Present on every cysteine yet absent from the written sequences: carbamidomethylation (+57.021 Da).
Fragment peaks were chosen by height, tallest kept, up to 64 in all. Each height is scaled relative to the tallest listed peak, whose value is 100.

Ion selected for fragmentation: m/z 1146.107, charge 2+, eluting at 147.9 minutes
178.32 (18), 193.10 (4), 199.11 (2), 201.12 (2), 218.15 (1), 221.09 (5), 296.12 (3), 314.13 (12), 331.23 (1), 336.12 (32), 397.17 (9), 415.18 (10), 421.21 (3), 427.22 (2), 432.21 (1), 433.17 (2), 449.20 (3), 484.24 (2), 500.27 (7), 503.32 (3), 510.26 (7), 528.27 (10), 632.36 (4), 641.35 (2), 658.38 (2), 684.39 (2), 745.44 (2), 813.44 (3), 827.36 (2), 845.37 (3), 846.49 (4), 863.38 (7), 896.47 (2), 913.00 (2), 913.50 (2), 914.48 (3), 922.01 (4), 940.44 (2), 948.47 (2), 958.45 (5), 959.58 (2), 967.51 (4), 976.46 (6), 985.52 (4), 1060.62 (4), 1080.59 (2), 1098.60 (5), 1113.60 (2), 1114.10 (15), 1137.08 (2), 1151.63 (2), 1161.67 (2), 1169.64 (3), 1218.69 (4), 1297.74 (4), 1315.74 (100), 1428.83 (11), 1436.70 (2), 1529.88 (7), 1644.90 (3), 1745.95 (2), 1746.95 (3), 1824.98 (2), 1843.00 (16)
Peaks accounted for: y2 = 218.15, y3 = 331.23, y5 = 503.32, y6 = 632.36, y7 = 745.44, y8 = 846.49, y9 = 959.58, y10 = 1060.62, y11 = 1161.67, y12 = 1218.69, y13 = 1315.74, y13^2+ = 658.38, y14 = 1428.83, y15 = 1529.88, y16 = 1644.90, y17 = 1745.95, y18 = 1843.00, y18^2+ = 922.01, b2 = 221.09, b3 = 336.12, b4 = 449.20, b8 = 863.38, b9 = 976.46, y2-17 = 201.12, y13-18 = 1297.74, y18-18 = 1824.98, y18-18^2+ = 913.00, b8-18 = 845.37, b9-18 = 958.45, a2 = 193.10, a4 = 421.21, a9 = 948.47, internal PT = 199.11, internal PTD-18 = 296.12, internal PTD = 314.13, internal PTDT = 415.18, internal DLPT = 427.22, internal PTDTL = 528.27, y18-18^2+ M+1 = 913.50, y17 M+1 = 1746.95
Candidate: GYDLPTDTLPGTTITLETALAK, probability 99%
PTMs: none; Chemical formula: C102H167N23O36; Backbone bonds with an ion: 18 of 21; Residues whose order the peaks leave open: G1-Y2, T18-A19, A21-K22

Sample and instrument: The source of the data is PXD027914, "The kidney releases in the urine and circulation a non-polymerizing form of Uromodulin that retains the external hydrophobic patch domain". Sample conditions: organism: Homo sapiens; method: Orbitrap Fusion Lumos, trypsin digest, EThcD. The protease used was trypsin. Fragmentation was done with HCD.